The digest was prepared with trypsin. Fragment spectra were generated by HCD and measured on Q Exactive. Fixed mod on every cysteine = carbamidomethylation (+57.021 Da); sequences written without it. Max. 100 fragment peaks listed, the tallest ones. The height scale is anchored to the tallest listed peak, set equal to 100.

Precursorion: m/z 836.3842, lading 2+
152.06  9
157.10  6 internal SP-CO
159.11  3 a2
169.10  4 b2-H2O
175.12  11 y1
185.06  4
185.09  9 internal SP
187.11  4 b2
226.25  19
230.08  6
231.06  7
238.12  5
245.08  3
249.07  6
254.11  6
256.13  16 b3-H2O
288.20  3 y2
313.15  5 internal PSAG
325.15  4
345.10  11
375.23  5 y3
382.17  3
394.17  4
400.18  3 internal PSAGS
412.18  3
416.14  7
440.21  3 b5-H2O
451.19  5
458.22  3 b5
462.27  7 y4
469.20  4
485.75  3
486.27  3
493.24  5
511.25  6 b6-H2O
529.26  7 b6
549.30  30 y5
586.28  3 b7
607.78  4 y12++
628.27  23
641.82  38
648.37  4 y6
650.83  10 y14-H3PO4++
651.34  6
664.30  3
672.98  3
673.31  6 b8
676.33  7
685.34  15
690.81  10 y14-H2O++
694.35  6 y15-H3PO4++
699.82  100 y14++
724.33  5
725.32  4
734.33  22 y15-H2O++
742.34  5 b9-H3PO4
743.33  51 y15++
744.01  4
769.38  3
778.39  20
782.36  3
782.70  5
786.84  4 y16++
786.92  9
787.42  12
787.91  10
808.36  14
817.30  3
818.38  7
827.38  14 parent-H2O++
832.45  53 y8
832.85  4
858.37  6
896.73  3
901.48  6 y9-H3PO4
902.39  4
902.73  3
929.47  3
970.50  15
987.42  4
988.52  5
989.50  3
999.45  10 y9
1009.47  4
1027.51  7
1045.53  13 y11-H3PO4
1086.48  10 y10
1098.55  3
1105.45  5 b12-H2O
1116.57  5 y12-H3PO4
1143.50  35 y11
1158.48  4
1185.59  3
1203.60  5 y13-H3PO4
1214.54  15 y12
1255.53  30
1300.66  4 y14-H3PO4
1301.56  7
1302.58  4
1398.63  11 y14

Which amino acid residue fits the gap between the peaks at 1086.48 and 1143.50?
Observed 57.02, residue mass 57.02, matched to glycine (G).

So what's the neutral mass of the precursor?
1670.754 Da, found by subtracting 1.00728 from the m/z and multiplying the difference by 2.

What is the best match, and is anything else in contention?
VSSPSAGSS[+79.9663]PSVSSSIR
Match confidence: 0.99

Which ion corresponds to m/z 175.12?
The signal at m/z 175.12 corresponds to y1, namely the last residue (R), charge 1+.

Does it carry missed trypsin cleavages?
None were missed.